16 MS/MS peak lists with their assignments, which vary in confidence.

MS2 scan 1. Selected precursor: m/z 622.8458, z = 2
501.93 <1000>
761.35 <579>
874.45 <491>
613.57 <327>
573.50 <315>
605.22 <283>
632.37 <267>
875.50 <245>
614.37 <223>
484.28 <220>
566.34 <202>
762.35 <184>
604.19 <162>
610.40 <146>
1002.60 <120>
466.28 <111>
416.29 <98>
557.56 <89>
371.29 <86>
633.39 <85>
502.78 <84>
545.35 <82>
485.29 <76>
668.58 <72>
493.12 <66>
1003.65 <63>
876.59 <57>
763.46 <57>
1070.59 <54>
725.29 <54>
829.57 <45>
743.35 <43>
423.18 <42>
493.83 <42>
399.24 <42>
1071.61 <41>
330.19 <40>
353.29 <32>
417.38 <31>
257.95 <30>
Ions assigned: 501.93 = y8^2, 761.35 = y6, 874.45 = y7, 632.37 = y5, 875.50 = y7 M+1, 484.28 = b4, 566.34 = y9^2, 762.35 = y6 M+1, 1002.60 = y8, 466.28 = b4-H2O, 416.29 = y3, 557.56 = y9-H2O^2, 371.29 = b3, 633.39 = y5 M+1, 545.35 = y4, 485.29 = b4 M+1, 1003.65 = y8 M+1, 1070.59 = b9, 829.57 = b7, 743.35 = y6-H2O, 399.24 = y3-NH3, 1071.61 = b9 M+1, 353.29 = b3-H2O, 417.38 = y3 M+1
Best candidate: IEKLESEIQR
Probability correct: 0.99
Bonds covered: 8 of 9 | Stretches of unproven order: I8-Q9

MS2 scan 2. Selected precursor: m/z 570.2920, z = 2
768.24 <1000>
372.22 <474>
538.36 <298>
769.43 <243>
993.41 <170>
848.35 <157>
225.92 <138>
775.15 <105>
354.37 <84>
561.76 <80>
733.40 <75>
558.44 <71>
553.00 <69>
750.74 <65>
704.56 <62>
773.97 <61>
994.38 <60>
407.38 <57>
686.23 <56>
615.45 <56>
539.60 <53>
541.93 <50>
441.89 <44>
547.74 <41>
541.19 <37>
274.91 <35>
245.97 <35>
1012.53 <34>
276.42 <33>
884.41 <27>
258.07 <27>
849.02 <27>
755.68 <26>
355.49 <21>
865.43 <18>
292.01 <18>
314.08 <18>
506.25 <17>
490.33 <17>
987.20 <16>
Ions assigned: 768.24 = b6, 372.22 = y3, 769.43 = b6 M+1, 993.41 = b8, 848.35 = y7, 733.40 = y6, 994.38 = b8 M+1, 258.07 = y2-NH3
Best candidate: YKDM[Oxidation]VDPKK
Probability correct: 0.99
Bonds covered: 4 of 8 | Stretches of unproven order: Y1-K2, M4-D6, P7-K8

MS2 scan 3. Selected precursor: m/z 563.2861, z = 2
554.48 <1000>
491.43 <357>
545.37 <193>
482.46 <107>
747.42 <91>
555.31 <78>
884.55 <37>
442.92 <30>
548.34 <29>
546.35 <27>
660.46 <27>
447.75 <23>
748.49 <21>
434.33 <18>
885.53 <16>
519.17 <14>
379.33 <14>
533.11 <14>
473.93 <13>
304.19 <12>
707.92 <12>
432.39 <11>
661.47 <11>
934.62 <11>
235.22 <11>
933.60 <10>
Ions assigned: 554.48 = precursor-H2O^2, 491.43 = y8^2, 545.37 = y4, 482.46 = y8-H2O^2, 747.42 = y6, 884.55 = y7, 442.92 = y7^2, 546.35 = y4 M+1, 660.46 = y5, 748.49 = y6 M+1, 885.53 = y7 M+1, 304.19 = y2, 661.47 = y5 M+1
Best candidate: GSPHSDLKER
Probability correct: 0.99
Bonds covered: 6 of 9 | Stretches of unproven order: G1-S2, L7-K8, E9-R10

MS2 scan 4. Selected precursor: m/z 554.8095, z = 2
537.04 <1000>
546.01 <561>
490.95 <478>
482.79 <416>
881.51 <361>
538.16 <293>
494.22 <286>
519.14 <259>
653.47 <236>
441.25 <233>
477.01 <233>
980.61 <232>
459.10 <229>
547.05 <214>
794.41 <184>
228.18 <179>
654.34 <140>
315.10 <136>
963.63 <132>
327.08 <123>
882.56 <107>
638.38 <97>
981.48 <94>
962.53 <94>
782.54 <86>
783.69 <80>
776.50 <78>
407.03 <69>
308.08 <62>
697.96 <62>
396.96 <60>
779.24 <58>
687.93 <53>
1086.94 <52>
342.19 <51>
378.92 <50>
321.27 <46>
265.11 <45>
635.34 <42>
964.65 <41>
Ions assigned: 546.01 = precursor-H2O^2, 490.95 = y9^2, 881.51 = y8, 653.47 = y6, 441.25 = y8^2, 980.61 = y9, 794.41 = b7, 228.18 = b2, 315.10 = y3, 963.63 = y9-NH3, 327.08 = b3 or y6^2, 882.56 = y8 M+1, 981.48 = y9 M+1, 962.53 = b9, 782.54 = y7, 776.50 = b7-H2O, 635.34 = y6-H2O, 964.65 = y9-NH3 M+1
Best candidate: KVVEHSNPAK
Probability correct: 0.99
Bonds covered: 6 of 9 | Stretches of unproven order: H5-N7, P8-A9

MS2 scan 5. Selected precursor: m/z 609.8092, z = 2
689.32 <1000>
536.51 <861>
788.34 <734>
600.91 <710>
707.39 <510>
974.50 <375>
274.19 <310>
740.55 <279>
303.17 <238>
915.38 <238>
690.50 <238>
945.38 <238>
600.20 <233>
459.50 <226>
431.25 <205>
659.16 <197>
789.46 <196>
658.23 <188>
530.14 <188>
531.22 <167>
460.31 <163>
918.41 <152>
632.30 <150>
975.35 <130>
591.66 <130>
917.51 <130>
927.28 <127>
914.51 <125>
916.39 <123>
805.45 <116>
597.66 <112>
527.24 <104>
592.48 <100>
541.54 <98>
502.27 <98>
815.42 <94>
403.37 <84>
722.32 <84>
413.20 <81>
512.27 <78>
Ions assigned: 689.32 = y7, 536.51 = y11^2, 788.34 = y8, 600.91 = precursor-H2O^2, 974.50 = y10, 274.19 = y2, 690.50 = y7 M+1, 945.38 = b10, 459.50 = y9^2, 431.25 = b4, 789.46 = y8 M+1, 530.14 = b5, 531.22 = y5, 632.30 = y6, 975.35 = y10 M+1, 917.51 = y9, 502.27 = a5, 413.20 = b4-H2O, 512.27 = b5-H2O
Best candidate: FPGEVGTAGEVR
Probability correct: 0.99
Bonds covered: 8 of 11 | Stretches of unproven order: A8-E10, V11-R12

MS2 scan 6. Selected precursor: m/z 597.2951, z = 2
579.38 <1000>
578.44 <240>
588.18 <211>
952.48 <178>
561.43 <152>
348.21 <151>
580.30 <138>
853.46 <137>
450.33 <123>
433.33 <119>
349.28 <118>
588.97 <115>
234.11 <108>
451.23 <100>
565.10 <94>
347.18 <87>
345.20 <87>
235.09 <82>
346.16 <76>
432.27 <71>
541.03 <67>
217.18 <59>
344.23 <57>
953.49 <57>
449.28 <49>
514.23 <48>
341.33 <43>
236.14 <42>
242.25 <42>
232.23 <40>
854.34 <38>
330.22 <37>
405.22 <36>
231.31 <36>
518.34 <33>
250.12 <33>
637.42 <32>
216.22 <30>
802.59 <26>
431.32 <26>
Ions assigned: 588.18 = precursor-H2O^2, 952.48 = y8, 853.46 = y7, 541.03 = y9^2, 953.49 = y8 M+1, 341.33 = b3, 242.25 = b2, 854.34 = y7 M+1, 637.42 = y5
Best candidate: LKVSEMDSER
Probability correct: 0.98
Bonds covered: 4 of 9 | Stretches of unproven order: S4-E5, M6-R10

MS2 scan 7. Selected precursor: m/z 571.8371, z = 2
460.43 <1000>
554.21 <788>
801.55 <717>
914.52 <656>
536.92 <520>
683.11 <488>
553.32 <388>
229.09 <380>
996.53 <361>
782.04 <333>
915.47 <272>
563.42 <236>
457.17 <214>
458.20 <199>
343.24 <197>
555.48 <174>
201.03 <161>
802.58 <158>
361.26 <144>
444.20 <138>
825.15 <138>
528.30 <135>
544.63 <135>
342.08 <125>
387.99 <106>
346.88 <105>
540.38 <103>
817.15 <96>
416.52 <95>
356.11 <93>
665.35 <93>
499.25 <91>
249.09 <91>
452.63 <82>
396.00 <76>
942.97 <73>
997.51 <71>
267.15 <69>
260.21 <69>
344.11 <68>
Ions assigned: 460.43 = y4, 683.11 = b6, 996.53 = b9, 343.24 = y3-H2O, 361.26 = y3, 356.11 = b3, 665.35 = b6-H2O, 997.51 = b9 M+1, 260.21 = y2
Best candidate: EPEIITVTLK
Probability correct: 0.45

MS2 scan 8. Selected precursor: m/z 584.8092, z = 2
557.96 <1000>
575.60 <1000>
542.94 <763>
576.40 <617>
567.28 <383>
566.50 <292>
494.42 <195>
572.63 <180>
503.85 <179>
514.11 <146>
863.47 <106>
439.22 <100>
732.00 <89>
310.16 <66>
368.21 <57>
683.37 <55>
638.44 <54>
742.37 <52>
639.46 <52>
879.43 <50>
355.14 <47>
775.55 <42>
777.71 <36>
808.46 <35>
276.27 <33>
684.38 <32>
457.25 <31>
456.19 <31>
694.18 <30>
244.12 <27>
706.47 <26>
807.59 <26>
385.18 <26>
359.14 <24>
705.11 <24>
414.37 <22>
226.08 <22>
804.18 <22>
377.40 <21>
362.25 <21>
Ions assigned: none made
Best candidate: unknown

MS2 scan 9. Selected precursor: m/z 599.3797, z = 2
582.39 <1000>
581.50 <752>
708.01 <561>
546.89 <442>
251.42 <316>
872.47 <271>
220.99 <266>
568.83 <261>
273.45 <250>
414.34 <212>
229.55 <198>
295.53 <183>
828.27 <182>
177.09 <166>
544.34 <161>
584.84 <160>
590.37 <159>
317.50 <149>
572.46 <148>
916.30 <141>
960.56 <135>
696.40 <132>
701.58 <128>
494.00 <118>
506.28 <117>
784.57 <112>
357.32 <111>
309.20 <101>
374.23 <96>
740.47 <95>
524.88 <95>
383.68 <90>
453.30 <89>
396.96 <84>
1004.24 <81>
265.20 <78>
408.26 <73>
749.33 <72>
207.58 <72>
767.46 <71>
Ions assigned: none made
Best candidate: unidentified

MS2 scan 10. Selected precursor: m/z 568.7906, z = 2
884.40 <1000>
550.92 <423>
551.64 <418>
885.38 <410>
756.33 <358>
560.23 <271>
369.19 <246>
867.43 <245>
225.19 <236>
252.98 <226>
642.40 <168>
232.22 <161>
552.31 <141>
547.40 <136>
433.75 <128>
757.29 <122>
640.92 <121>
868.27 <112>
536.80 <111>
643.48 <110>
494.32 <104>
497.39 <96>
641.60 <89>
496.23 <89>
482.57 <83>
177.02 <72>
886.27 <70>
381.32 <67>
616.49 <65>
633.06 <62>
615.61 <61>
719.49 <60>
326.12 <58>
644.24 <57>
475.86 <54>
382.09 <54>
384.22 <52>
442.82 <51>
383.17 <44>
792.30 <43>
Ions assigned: none made
Best candidate: no reliable match

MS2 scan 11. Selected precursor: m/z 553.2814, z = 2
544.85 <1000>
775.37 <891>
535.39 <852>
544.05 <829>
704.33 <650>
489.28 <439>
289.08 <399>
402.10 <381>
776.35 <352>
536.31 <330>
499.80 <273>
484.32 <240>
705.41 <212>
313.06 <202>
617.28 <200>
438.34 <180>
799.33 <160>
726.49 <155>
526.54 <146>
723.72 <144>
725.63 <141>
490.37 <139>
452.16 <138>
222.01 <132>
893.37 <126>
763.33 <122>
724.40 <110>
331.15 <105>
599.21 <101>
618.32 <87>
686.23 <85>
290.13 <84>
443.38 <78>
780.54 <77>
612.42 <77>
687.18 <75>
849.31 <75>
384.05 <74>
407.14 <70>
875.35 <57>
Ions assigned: none made
Best candidate: no peptide assigned

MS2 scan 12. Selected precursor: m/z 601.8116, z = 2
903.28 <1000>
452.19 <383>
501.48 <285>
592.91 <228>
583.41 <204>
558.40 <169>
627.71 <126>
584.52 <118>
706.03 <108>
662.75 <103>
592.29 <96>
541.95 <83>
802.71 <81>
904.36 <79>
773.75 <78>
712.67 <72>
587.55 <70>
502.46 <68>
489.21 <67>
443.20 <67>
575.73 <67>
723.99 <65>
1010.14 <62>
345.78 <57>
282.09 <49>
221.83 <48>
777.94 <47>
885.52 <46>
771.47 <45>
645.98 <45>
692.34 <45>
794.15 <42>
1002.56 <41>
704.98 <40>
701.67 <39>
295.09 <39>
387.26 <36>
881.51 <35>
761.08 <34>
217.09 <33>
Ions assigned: none made
Best candidate: none found

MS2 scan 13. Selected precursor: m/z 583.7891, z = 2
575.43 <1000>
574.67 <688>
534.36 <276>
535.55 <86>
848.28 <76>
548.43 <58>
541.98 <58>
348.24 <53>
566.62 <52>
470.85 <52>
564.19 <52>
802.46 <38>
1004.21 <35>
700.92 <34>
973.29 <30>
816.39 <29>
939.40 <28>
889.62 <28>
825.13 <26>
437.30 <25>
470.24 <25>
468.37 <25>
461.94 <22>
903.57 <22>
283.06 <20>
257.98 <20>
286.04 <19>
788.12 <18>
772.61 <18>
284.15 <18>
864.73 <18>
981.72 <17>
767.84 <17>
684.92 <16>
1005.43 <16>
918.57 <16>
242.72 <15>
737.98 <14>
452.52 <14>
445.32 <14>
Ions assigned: none made
Best candidate: no confident match

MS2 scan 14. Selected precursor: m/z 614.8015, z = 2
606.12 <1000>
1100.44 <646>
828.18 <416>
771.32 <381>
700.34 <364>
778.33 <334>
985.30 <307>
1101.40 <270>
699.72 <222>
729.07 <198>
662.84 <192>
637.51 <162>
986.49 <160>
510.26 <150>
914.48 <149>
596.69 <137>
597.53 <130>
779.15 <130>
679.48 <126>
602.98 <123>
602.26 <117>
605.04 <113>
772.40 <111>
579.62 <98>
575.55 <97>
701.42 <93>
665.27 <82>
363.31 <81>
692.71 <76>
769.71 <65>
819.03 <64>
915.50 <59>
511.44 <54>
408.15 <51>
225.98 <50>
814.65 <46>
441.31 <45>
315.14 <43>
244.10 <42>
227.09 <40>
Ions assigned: none made
Best candidate: no peptide assigned

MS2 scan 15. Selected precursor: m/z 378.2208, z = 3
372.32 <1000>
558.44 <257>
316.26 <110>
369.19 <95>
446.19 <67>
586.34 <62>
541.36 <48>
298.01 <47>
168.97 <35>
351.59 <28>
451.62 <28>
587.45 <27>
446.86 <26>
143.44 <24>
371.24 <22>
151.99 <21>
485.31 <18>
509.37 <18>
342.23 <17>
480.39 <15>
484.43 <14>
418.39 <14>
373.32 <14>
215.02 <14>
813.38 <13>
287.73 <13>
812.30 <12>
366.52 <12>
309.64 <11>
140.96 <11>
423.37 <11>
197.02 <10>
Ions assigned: none made
Best candidate: unknown

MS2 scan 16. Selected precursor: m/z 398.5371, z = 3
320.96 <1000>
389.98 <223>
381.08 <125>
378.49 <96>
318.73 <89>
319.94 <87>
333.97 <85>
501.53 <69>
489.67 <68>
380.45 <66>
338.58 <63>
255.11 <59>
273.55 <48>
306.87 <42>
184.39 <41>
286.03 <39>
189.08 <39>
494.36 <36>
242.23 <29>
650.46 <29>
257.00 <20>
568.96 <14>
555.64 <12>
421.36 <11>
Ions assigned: none made
Best candidate: not identified

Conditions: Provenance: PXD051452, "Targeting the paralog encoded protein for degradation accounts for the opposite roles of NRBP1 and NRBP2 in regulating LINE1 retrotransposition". The specimen is from Homo sapiens. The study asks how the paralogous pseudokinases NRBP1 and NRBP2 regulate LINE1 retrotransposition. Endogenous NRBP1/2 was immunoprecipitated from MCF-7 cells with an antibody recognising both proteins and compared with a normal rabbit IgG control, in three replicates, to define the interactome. Proteolysis: trypsin. Expect fragment mass errors of up to 0.5 m/z.